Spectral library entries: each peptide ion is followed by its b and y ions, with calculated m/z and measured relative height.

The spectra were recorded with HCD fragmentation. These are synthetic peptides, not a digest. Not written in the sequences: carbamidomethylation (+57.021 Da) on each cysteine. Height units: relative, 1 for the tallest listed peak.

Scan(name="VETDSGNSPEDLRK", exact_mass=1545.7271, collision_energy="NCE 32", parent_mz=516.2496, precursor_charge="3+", mz=np.array([147.11,229.12,303.21,330.17,379.21,416.30,422.73,508.26,531.32,551.78,609.29,659.82,724.34,757.42,844.45,958.50,1015.52,1102.55]), intensity=np.array([0.190,0.651,0.105,0.036,0.276,0.317,0.118,0.235,0.143,0.585,0.325,1.000,0.342,0.845,0.250,0.089,0.082,0.095]), ion=["y_1","b_2","y_2","b_3","y_6++","y_3","y_7++","y_9++","y_4","y_10++","y_11++","y_12++","y_13++","y_6","y_7","y_8","y_9","y_10"])

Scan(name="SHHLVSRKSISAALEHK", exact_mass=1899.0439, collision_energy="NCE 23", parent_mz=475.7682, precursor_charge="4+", mz=np.array([147.11,225.10,263.65,284.17,287.66,299.17,334.69,362.16,378.21,382.56,411.57,413.21,435.25,458.92,473.27,475.94,496.62,513.64,526.30,539.63,542.31,559.32,573.33,585.32,597.34,652.37,663.88,668.37,687.88,755.40,808.95]), intensity=np.array([0.025,0.040,0.007,0.022,0.002,0.012,0.009,0.003,0.011,0.008,0.007,0.011,0.022,0.028,0.008,1.000,0.009,0.009,0.032,0.009,0.010,0.104,0.063,0.018,0.023,0.007,0.007,0.008,0.009,0.006,0.004]), ion=["y_1","b_2","y_4++","y_2","b_5++","y_5++","y_6++","b_3","y_7++","b_10+++","b_11+++","y_3","b_12+++","b_13+++","b_8++","y_13+++","b_14+++","y_14+++","y_4","b_15+++","y_10++","y_15+++","b_10++","b_16+++","y_5","b_12++","y_12++","y_6","b_13++","y_7","b_15++"])

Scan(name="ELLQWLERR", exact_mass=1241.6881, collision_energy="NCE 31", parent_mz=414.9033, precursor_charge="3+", mz=np.array([166.11,175.12,230.63,243.13,287.18,331.22,380.22,444.25,460.26,484.28,500.79,557.33,573.35,670.36,759.43]), intensity=np.array([0.089,0.202,0.040,0.044,0.134,0.144,0.711,0.861,0.038,0.029,1.000,0.122,0.056,0.006,0.046]), ion=["y_2++","y_1","y_3++","b_2","y_4++","y_2","y_5++","y_6++","y_3","b_4","y_7++","y_8++","y_4","b_5","y_5"])

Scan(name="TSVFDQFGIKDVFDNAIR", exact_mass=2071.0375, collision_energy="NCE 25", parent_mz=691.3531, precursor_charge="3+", mz=np.array([175.12,189.09,288.16,435.22,473.28,539.29,588.31,619.81,624.34,697.88,735.38,761.90,819.42,834.45,892.95,942.49,949.47,949.47,986.00]), intensity=np.array([0.078,0.341,0.101,0.029,0.062,0.111,0.063,0.029,0.117,0.076,0.195,0.129,0.405,0.057,1.000,0.550,0.044,0.044,0.079]), ion=["y_1","b_2","b_3","b_4","y_4","y_9++","y_5","b_11++","y_11++","y_12++","y_6","y_13++","y_14++","y_7","y_15++","y_16++","b_17++","y_8","y_17++"])

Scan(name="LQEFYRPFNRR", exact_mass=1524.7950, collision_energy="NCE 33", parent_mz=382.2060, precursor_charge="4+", mz=np.array([166.11,175.12,223.14,242.15,296.67,331.22,336.85,345.20,385.88,428.89,445.26,451.24,471.58,504.78,541.28,578.31,592.33,642.83,681.32,689.38]), intensity=np.array([0.018,1.000,0.036,0.084,0.025,0.019,0.101,0.702,0.458,0.431,0.038,0.076,0.043,0.229,0.021,0.355,0.039,0.108,0.023,0.098]), ion=["y_2++","y_1","y_3++","b_2","y_4++","y_2","y_7+++","y_5++","y_8+++","y_9+++","y_3","b_10+++","y_10+++","y_7++","b_8++","y_8++","y_4","y_9++","b_5","y_5"])

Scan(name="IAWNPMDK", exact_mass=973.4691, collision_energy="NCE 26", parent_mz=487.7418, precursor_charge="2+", mz=np.array([147.11,185.13,262.14,371.21,393.18,395.68,431.20,485.25,490.23,604.28,790.36,828.37,861.39]), intensity=np.array([0.023,0.383,0.031,0.033,0.009,0.124,0.028,0.030,0.344,0.210,1.000,0.007,0.553]), ion=["y_1","b_2","y_2","b_3","y_3","y_6++","y_7++","b_4","y_4","y_5","y_6","b_7","y_7"])

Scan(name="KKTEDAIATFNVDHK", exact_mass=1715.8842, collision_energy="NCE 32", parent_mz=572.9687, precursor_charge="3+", mz=np.array([129.10,147.11,257.20,284.17,301.66,337.18,393.72,399.20,429.24,430.72,466.24,479.76,487.29,498.27,602.31,610.32,612.31,615.81,673.35,730.85,759.38,785.90,786.44,794.90,857.47,860.43,931.46,958.52,1044.55]), intensity=np.array([0.686,0.270,0.114,0.671,0.050,0.133,0.127,0.244,0.101,0.181,0.163,0.071,0.050,0.193,0.154,0.075,0.665,0.066,1.000,0.045,0.628,0.047,0.380,0.105,0.262,0.753,0.745,0.105,0.076]), ion=["b_2++","y_1","b_2","y_2","b_5++","b_6++","b_7++","y_3","b_8++","y_7++","y_8++","b_9++","b_4","y_4","b_5","b_11++","y_5","y_11++","b_6","y_13++","y_6","b_14++","b_7","y_14++","b_8","y_7","y_8","b_9","y_9"])